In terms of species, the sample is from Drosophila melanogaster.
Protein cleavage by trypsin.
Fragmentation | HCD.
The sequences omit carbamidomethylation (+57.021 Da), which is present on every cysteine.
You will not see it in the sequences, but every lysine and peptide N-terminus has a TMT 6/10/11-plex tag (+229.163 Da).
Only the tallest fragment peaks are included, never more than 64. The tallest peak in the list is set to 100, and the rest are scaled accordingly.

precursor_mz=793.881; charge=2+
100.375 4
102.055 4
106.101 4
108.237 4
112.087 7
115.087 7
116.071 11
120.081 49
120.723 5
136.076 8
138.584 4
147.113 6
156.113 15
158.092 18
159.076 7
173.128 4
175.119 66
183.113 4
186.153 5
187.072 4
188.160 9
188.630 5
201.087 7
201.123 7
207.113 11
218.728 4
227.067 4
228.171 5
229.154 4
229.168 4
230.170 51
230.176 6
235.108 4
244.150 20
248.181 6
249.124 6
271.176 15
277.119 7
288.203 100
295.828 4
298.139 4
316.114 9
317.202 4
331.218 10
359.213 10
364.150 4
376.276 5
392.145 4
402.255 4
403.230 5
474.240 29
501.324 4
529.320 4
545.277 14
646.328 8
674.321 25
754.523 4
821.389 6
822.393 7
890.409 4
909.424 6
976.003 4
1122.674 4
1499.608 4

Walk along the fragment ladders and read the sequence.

From precursor m/z 793.881 and charge 2+, the neutral mass comes to 1585.747 Da.

Reading the y ions from the C-terminus, with water plus a proton (19.018) as the start:
y1 175.119: +156.101 = R
y2 288.203: +113.084 = L/I
y3 403.230: +115.027 = D
Spacing between the final y ion and MH+: 1183.52 = a gap that this step does not resolve

b-ion ladder, read starting at the N-terminus, from a single proton (1.007):
b1 359.213: +358.206 = E with the terminal +229.16
b2 474.240: +115.027 = D
b3 545.277: +71.037 = A
b4 674.321: +129.044 = E
b5 821.389: +147.068 = F

b 821.389 plus y 403.230 differs from the neutral mass plus two protons by 363.14 = a gap that this step does not resolve

That gives EDAEF<363.14>DLR; these steps do not settle the rest. Each L may be isoleucine.

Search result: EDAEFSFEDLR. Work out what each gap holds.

Gap 363.14 -> SFE (363.143)
The peptide's calculated mass is 1585.746 Da.

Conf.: 0.99
Fragment ions: 102.055 is imm. E; 112.087 is imm. R-NH3; 120.081 is imm. F; 158.092 is y1-NH3; 159.076 is DA-CO internal; 175.119 is y1; 187.072 is DA internal; 201.087 is AE internal; 207.113 is FS-CO internal; 230.170 is whole tag; 235.108 is FS internal; 249.124 is EF-CO internal; 271.176 is y2-NH3; 277.119 is EF internal; 288.203 is y2; 316.114 is DAE internal; 331.218 is a1; 359.213 is b1; 364.150 is EFS internal; 392.145 is FED internal; 403.230 is y3; 474.240 is b2; 545.277 is b3; 646.328 is a4; 674.321 is b4; 821.389 is b5; 890.409 is b6-H2O